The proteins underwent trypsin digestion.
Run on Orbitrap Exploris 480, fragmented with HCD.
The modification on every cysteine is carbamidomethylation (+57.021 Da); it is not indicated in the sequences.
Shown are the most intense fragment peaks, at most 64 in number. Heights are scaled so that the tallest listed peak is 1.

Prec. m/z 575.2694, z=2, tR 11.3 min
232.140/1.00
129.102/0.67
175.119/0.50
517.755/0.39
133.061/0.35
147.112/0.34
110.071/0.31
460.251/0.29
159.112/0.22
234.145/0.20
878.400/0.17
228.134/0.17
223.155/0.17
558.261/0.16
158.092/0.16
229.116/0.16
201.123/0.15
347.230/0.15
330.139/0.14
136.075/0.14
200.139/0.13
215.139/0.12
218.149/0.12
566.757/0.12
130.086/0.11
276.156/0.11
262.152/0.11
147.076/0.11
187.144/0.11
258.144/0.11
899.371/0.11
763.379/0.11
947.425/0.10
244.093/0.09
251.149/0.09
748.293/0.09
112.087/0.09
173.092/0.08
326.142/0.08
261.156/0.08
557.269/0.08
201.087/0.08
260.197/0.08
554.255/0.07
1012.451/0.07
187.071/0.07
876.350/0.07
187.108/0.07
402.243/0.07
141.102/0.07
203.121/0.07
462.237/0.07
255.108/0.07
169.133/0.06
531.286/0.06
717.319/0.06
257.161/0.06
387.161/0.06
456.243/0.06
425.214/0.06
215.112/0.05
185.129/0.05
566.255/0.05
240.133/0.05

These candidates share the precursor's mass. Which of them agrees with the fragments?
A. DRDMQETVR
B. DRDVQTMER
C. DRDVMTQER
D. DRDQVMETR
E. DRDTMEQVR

DRDTMEQVR, labeled E.

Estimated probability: 99%
Peak assignments: 112.09 [imm. R-17], 158.09 [y1-17], 175.12 [y1], 255.11 [b2-17], 257.16 [y2-17], 387.16 [b3], 402.24 [y3], 517.76 [y8(2+)], 531.29 [y4], 566.76 [precursor-17(2+)], 748.29 [b6], 763.38 [y6], 876.35 [b7], 878.40 [y7]